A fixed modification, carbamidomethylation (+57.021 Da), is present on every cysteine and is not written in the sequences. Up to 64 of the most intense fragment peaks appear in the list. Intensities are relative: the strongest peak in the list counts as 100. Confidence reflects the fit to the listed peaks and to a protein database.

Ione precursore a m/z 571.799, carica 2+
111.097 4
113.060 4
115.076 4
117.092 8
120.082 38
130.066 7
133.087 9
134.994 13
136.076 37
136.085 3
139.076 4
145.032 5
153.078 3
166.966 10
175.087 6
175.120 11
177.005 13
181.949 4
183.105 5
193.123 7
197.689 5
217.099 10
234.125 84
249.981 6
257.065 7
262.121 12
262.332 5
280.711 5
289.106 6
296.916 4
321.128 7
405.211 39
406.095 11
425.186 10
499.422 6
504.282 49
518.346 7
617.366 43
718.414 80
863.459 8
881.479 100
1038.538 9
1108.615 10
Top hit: NFYTLVTER 0.70 or NFYTLVTQ(deam)R 0.20
More than one peptide fits the precursor and some of the fragments.
Peak labels, assuming the first: imm F (120.082) | imm Y (136.076) | y_1 (175.120) | a_2 (234.125) | b_2 (262.121) | y_3 (405.211) | b_3 (425.186) | y_4 (504.282) | y_5 (617.366) | y_6 (718.414) | y_7-H2O (863.459) | y_7 (881.479)

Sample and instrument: This sample is of Homo sapiens origin. Enzymatic digestion was performed using trypsin. Precursor fragmentation: HCD.